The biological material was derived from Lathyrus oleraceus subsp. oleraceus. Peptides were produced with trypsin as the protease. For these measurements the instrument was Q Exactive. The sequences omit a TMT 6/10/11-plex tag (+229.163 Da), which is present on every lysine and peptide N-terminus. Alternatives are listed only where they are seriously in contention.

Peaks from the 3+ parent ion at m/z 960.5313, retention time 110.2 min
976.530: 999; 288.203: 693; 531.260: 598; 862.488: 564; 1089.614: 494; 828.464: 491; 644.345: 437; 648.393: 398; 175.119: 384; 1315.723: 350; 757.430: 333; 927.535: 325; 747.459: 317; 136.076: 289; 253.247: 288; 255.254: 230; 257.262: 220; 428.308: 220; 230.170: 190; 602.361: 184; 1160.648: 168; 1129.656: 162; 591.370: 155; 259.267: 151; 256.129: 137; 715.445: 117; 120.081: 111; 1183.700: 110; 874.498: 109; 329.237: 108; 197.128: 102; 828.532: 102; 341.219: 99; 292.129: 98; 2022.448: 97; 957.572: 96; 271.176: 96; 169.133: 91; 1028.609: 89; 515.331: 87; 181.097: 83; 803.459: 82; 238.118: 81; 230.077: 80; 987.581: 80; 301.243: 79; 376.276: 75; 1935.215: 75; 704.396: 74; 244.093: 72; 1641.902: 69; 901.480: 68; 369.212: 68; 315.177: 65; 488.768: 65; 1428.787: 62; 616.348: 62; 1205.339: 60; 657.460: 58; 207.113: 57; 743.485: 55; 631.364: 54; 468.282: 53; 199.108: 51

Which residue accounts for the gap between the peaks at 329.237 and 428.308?
The gap equals 99.071 and corresponds to valine (V), which has a residue mass of 99.068.

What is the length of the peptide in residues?
Residues: 25.

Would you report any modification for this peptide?
Modifications to report: none.

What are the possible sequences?
VVYGVDNIAYQIGETAEILSGGILR
Match confidence: 0.99

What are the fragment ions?
136.08  Imm-Y
175.12  y1
230.08  internal DN
230.17  tag ion
271.18  y2-NH3
288.20  y2
292.13  internal YQ
301.24  a1
329.24  b1
341.22  internal GGIL
428.31  b2
515.33  y5
591.37  b3
602.36  y6
648.39  b4
715.45  y7
747.46  b5
828.53  y8
862.49  b6
957.57  y9
976.53  b7
1028.61  y10
1089.61  b8
1129.66  y11
1160.65  b9
1315.72  y13

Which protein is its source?
Fe2OG dioxygenase domain-containing protein (KIW84_074946, A0A9D4VSI3, Pisum sativum), residues 281 to 305.

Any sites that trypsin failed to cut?
None present.

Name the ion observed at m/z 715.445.
What appears at m/z 715.445 is y7, namely the last 7 residues (LSGGILR), charge 1+.